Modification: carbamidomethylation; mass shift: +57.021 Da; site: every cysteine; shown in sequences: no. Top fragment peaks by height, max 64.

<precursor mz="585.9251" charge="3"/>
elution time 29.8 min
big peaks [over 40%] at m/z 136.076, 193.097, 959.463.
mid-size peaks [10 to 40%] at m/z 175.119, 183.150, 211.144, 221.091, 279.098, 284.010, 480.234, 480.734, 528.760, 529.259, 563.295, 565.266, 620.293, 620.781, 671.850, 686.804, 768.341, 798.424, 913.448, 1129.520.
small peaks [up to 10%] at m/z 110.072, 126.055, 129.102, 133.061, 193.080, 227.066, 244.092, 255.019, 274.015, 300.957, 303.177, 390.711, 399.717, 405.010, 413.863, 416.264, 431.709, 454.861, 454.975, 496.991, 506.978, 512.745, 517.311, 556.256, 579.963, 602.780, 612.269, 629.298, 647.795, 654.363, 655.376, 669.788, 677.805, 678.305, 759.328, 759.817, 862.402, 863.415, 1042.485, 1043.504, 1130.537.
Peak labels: 136.076 Imm-Y; 193.097 a2; 686.804 y12++; 768.341 y13++; 798.424 y7; 565.266 y10++; 620.781 y11-NH3++; 221.091 b2; 1129.520 y10; 620.293 y11-H2O++; 175.119 y1; 913.448 y8; 279.098 int. YN(deam); 303.177 y2; 416.264 y3; 654.363 y5; 517.311 y4; 1042.485 y9; 556.256 y10-H2O++; 759.817 y13-NH3++; 110.072 Imm-H; 678.305 y12-NH3++; 399.717 y7++; 512.745 y9-H2O++; 677.805 y12-H2O++; 629.298 y11++; 244.092 int. N(deam)Q; 390.711 y7-H2O++; 759.328 y13-H2O++
Best candidate: GYYN(deam)QSEDGSHTIQR
Posterior probability: 0.70
Alternatives: GYYNQ(deam)SEDGSHTLQR (confidence 0.20); GYYNQ(deam)SEDGSHTIQR (confidence 0.10)
Precursor neutral mass: 1754.753 Da

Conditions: Species sampled: Homo sapiens. MS/MS fragmentation: HCD.